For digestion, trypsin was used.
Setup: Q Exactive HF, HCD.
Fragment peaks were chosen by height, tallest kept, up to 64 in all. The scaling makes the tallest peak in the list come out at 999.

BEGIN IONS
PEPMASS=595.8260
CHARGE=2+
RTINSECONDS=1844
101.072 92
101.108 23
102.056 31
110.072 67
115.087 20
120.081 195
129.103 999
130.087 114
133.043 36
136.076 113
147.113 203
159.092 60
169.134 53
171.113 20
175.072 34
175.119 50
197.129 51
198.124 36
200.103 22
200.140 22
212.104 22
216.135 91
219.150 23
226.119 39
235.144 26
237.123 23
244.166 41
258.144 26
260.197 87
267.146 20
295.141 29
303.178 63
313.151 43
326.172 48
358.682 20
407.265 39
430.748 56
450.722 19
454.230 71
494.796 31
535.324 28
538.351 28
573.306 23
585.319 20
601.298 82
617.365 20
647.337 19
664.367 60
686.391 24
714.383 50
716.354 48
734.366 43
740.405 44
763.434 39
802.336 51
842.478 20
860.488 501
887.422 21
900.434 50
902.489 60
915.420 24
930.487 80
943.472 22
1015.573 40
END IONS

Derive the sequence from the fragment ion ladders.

Since the precursor at m/z 595.8260 has charge 2+, its neutral mass is 1189.637 Da.

Here is the y series, read from the C-terminus and starting from water plus a proton (19.018):
y1 147.113: +128.095 = K
y2 260.197: +113.084 = L/I
y3 407.265: +147.068 = F
y4 535.324: +128.059 = Q
y5 664.367: +129.043 = E
y6 763.434: +99.067 = V
y7 860.488: +97.054 = P
MH+ - last y ion: 330.16 = a stretch that the mass alone does not identify

Result: (330.16 Da)PVEQFLK, incomplete where a mass is shown. L stands for leucine or isoleucine, which have the same mass.

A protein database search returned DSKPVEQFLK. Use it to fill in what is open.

330.16 = DSK (calculated 330.154)
Whole peptide: calculated 1189.634 Da, measured 1189.637.

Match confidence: 99%
Assigned peaks: [(129.103, "y1-H2O+"), (860.488, "y7+"), (147.113, "y1+"), (120.081, "Imm-F"), (130.087, "y1-NH3+"), (101.072, "Imm-Q"), (260.197, "y2+"), (601.298, "internal PVEQF"), (454.230, "internal PVEQ"), (664.367, "y5+"), (430.748, "y7++"), (714.383, "internal PVEQFL"), (326.172, "internal PVE"), (313.151, "b3-H2O+"), (407.265, "y3+"), (763.434, "y6+"), (175.072, "a2+"), (102.056, "Imm-E"), (494.796, "y8++"), (535.324, "y4+"), (101.108, "Imm-K"), (842.478, "y7-H2O+"), (647.337, "y5-NH3+")]